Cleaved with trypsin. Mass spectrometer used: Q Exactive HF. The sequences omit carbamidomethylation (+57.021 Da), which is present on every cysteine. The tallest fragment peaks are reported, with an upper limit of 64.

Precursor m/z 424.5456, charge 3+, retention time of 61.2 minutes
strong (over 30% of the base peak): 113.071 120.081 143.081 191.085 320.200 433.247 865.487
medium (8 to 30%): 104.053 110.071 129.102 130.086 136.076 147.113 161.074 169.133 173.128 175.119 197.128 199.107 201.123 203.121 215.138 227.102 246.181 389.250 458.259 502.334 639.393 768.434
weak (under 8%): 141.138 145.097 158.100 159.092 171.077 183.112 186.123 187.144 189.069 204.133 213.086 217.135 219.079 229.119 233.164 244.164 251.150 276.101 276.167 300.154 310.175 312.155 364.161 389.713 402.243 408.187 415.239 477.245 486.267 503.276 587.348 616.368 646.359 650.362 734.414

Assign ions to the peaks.
y1: 175.119
y2: 276.167
y3: 389.250
y4: 502.334
y5: 639.393
y5^2: 320.200
y6: 768.434
y7: 865.487
y7^2: 433.247
b2: 219.079
b3: 276.101
y3-H2O^2: 186.123
a2: 191.085
internal-PEH: 364.161
internal-PEHL: 477.245
immonium M: 104.053
immonium H: 110.071

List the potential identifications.
SMGMPEHLITR (99%)